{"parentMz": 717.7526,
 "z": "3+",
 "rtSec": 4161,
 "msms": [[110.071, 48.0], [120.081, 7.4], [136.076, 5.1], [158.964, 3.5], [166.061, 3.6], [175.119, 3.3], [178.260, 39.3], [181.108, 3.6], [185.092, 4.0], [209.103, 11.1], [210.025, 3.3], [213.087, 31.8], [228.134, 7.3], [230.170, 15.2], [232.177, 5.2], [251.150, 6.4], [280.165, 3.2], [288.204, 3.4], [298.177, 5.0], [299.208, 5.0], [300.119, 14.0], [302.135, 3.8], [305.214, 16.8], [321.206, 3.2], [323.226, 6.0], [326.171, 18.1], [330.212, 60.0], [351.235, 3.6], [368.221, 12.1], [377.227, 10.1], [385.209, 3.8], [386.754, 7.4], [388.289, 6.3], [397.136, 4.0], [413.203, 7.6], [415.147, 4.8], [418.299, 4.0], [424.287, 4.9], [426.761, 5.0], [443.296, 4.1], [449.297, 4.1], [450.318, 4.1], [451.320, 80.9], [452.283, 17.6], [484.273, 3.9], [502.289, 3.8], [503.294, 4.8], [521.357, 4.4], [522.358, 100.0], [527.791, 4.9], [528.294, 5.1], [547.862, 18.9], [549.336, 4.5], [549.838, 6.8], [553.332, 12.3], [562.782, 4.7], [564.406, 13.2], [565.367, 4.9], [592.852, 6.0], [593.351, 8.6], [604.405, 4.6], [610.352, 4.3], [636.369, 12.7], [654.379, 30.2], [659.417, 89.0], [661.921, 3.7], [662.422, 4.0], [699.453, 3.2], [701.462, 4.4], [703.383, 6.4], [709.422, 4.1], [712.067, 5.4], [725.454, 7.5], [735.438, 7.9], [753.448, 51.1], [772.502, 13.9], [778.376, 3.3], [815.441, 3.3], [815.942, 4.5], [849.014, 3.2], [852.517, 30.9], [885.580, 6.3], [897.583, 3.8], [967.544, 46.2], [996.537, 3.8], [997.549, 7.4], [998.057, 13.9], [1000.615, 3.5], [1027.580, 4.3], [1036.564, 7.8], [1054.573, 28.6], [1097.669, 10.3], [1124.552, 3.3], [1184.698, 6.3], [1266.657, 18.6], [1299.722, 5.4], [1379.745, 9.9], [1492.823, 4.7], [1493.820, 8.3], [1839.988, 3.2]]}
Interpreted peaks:
| m/z | ion |
|---|---|
| 451.320 | y1 |
| 522.358 | y2 |
| 659.417 | y3 |
| 330.212 | y3^2 |
| 772.502 | y4 |
| 386.754 | y4^2 |
| 885.580 | y5 |
| 443.296 | y5^2 |
| 1000.615 | y6 |
| 1097.669 | y7 |
| 549.336 | y7^2 |
| 1184.698 | y8 |
| 592.852 | y8^2 |
| 1299.722 | y9 |
| 452.283 | b1 |
| 553.332 | b2 |
| 654.379 | b3 |
| 753.448 | b4 |
| 852.517 | b5 |
| 967.544 | b6 |
| 1054.573 | b7 |
| 1266.657 | b9 |
| 1379.745 | b10 |
| 1492.823 | b11 |
| 815.441 | b12^2 |
| 636.369 | b3-H2O |
| 735.438 | b4-H2O |
| 1036.564 | b7-H2O |
| 424.287 | a1 |
| 725.454 | a4 |
| 712.067 | prec-NH3^3 |
| 181.108 | int HA-CO |
| 185.092 | int SP |
| 209.103 | int HA |
| 213.087 | int PD |
| 251.150 | int IH |
| 300.119 | int DSP |
| 302.135 | int VDS |
| 326.171 | int PDL |
| 413.203 | int SPDL |
| 415.147 | int DSPD |
| 110.071 | imm. H |
| 120.081 | imm. F |
| 305.214 | whole tag |
| 593.351 | y8^2 13C |
| 815.942 | b12^2 13C |
| 1493.820 | b11 13C |
Potential peptides:
1. [TMTpro]-FTTVVDSPDLIHAK[TMTpro] 99%
Molecular formula: C86[13C]14H161N19[15N]4O28
Error: +5.9 ppm
Source protein: Nebulin-related-anchoring protein (Nrap, Q80XB4)
Protein's organism: Mus musculus
Observed mass: 2150.236 Da
Order not shown by the fragments: none

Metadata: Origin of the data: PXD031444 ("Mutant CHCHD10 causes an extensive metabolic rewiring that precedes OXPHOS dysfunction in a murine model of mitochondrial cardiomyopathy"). Organism: Mus musculus. Sample conditions: material: heart. Digested with trypsin. Tandem mass spectra were obtained on Orbitrap Fusion Lumos by means of HCD fragmentation.